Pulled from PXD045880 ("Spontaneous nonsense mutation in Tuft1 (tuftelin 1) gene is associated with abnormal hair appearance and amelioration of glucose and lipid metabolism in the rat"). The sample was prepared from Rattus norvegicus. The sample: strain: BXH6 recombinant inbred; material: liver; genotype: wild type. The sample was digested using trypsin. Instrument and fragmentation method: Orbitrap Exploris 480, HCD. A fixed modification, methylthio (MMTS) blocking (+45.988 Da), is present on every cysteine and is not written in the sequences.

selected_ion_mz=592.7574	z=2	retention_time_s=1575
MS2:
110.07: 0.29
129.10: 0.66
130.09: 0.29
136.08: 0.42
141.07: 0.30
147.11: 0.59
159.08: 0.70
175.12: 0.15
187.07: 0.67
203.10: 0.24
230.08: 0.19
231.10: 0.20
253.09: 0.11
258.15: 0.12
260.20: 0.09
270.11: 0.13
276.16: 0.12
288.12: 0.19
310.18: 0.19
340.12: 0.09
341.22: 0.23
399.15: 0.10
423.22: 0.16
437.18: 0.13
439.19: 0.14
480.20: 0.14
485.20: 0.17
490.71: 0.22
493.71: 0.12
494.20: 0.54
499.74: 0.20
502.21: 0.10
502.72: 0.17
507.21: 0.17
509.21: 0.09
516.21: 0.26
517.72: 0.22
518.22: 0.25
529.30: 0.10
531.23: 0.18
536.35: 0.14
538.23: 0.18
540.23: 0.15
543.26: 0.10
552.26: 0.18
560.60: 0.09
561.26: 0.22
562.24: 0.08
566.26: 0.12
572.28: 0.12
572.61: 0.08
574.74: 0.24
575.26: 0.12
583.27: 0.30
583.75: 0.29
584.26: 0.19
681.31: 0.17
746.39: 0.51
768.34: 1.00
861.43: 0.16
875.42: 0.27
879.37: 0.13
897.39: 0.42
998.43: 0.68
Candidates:
- GETESEEFEK - 0.90
PTMs: none | Molecular formula: C49H73N11O23 | Calculated monoisotopic mass: 1183.4881 Da | Precursor error: +10.3 ppm | Explained intensity: 47% | Backbone bonds with an ion: 8 of 9 | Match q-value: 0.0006 | Protein: Non-muscle caldesmon (Cald1, Q62736) | Protein's organism: Rattus norvegicus | Order not fixed by the main ion series: G1-E2
Fragment assignments: 147.11 -> y1; 276.16 -> y2; 423.22 -> y3; 552.26 -> y4; 681.31 -> y5; 768.34 -> y6; 897.39 -> y7; 998.43 -> y8; 187.07 -> b2; 288.12 -> b3; 129.10 -> y1-H2O; 130.09 -> y1-NH3; 258.15 -> y2-H2O; 879.37 -> y7-H2O; 490.71 -> y8-H2O++; 270.11 -> b3-H2O; 399.15 -> b4-H2O; 159.08 -> a2; 583.75 -> precursor-H2O++; 203.10 -> internal-ET-CO; 231.10 -> internal-ET